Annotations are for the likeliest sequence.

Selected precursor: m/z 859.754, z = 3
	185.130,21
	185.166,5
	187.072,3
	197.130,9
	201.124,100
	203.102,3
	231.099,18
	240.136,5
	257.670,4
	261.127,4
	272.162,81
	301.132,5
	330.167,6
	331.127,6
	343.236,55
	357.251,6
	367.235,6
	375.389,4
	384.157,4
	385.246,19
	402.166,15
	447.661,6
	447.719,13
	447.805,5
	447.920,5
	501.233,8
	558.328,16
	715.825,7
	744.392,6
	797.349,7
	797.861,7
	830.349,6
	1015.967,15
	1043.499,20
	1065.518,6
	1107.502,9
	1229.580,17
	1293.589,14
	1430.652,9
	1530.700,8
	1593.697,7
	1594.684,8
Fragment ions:
  343.24 y3
  558.33 y5
  744.39 y7
  1107.50 y10
  1293.59 y11
  1430.65 y12
  715.83 y12(2+)
  1593.70 y13
  201.12 b2
  272.16 b3
  385.25 b4
  1043.50 y10-64
  1229.58 y11-64
  367.24 b4-18
  357.25 a4
  185.13 int(AL)
  187.07 int(EG)
  197.13 int(PV)
  301.13 int(YH)
  331.13 int(TDN)
  402.17 int(TDNA)
Rank 1: TVALVTDNAVYHWSM(ox)EGESQPVK
Assignment confidence: good
Could also be: none found
Share of listed intensity explained: 75%; Cleavages seen: 10 of 22; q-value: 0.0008; Protein: Clathrin heavy chain 1 (CLTC, Q00610); Protein positions: 118-140; Protein's organism: Homo sapiens; Termini: one end was not made by the enzyme; Order not shown by the fragments: T1-V2, V5-V10, S14-E16, G17-E18, S19-Q20, P21-K23

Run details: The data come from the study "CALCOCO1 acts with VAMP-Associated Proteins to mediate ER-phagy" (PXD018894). The sample was prepared from Homo sapiens. Recorded for this sample: strain: Flp-In T-REx HEK293; material: cell lysate; genotype: stable expression of EGFP-CALCOCO1; treatment: bait: EGFP-CALCOCO1; extract: GFP immunoprecipitate. The protease used was trypsin. Mass spectrometer Q Exactive, fragmentation HCD.